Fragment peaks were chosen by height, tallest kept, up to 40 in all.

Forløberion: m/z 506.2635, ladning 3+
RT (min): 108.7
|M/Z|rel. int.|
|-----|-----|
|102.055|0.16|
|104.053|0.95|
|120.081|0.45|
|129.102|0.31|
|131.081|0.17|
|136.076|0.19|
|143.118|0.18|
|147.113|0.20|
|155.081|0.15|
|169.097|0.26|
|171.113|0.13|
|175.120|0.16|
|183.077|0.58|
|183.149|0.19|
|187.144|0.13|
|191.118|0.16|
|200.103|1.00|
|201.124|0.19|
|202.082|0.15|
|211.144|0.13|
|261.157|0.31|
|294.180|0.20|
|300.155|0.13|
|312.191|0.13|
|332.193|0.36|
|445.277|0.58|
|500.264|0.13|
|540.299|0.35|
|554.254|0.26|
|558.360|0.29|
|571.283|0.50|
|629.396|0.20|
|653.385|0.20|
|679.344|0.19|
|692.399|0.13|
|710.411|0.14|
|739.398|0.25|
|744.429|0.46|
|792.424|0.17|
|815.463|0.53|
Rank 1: NSALNAMADAILANK (prob. 0.99)
Modifications: none | Elemental formula: C63H109N19O22S | Mass error: -1.9 ppm | Bond coverage: 10 of 14 | Precursor neutral mass: 1515.769 Da | Order not fixed by the main ion series: N1-S2, A3-A6
Fragment ions:
* 147.113 = y1
* 261.157 = y2
* 131.081 = y2^2+
* 332.193 = y3
* 445.277 = y4
* 558.360 = y5
* 629.396 = y6
* 744.429 = y7
* 815.463 = y8
* 202.082 = b2
* 571.283 = b6
* 129.102 = y1-H2O
* 554.254 = b6-NH3
* 500.264 = p-H2O^3+
* 300.155 = internal DAI
* 104.053 = immonium M

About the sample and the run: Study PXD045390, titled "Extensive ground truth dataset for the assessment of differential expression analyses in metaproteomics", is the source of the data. The enzyme used for digestion was trypsin. Instrument: Orbitrap Exploris 480 (fragmentation by HCD).